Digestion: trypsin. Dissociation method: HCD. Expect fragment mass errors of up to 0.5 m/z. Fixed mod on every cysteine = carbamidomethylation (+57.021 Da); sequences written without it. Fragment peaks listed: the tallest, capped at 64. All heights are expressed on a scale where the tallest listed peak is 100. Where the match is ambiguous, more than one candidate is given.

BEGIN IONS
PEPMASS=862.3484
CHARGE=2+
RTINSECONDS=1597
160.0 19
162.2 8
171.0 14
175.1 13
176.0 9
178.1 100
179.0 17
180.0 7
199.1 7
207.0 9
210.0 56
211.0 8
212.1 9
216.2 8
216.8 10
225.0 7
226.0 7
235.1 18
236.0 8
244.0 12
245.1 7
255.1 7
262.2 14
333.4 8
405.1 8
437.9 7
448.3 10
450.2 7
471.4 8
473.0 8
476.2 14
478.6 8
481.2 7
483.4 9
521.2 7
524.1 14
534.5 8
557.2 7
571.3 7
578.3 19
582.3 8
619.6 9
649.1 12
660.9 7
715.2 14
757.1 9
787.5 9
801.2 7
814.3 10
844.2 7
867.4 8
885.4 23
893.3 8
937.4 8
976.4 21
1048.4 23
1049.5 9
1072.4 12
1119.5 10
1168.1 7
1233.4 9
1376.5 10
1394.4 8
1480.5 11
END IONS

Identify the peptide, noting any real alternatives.
NESCGGAYGLHGACDR (confident)

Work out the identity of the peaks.
175.1 -> y1; 216.2 -> a2; 244.0 -> b2; 450.2 -> y3; 473.0 -> b4-H2O; 521.2 -> y4; 578.3 -> y5; 715.2 -> y6; 867.4 -> y8-H2O; 885.4 -> y8; 1048.4 -> y9; 1049.5 -> y9 isotope; 1119.5 -> y10; 1233.4 -> y12; 1376.5 -> y13-NH3; 1480.5 -> y14

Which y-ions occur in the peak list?
y1, y3, y4, y5, y6, y8, y9, y10, y12 and y14.

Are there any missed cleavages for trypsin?
No missed sites.

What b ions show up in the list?
b2.